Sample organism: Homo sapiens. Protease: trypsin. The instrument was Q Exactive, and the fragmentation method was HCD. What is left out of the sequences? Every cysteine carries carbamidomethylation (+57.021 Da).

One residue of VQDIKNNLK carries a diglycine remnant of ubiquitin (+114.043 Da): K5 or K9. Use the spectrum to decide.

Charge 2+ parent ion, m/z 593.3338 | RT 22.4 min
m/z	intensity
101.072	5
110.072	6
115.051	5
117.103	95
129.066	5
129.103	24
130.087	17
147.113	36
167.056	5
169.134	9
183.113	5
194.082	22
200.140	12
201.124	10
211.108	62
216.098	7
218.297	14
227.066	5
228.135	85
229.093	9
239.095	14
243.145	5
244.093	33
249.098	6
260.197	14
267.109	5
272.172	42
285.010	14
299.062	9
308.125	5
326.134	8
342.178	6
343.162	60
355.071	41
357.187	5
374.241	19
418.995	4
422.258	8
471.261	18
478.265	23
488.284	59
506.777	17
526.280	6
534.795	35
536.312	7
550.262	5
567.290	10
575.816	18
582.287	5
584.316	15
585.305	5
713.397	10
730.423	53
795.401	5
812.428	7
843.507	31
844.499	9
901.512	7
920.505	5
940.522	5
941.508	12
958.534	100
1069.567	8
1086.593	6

Judged by y1 at 147.113 and y2 at 260.197, the fit is to K5 and not to K9. K5 carries the modification: VQDIK(gg)NNLK.

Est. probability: 0.99
Explained peaks: y7 958.534 | b2 228.135 | b2-NH3 211.108 | b3 343.162 | y4 488.284 | y5 730.423 | y1 147.113 | y8-H2O^2+ 534.795 | internal QD 244.093 | y6 843.507 | y1-H2O 129.103 | y3 374.241 | y4-NH3 471.261 | y1-NH3 130.087 | internal IK(gg)NN 584.316 | y2 260.197 | y7-NH3 941.508 | a2 200.140 | y5-NH3 713.397 | internal NN 229.093 | y8-NH3 1069.567 | y6^2+ 422.258 | b3-NH3 326.134 | b6 812.428 | internal QD-CO 216.098 | internal NNL 342.178 | y8 1086.593 | y7-H2O 940.522 | Q immonium 101.072 | internal K(gg)N 357.187 | b6-NH3 795.401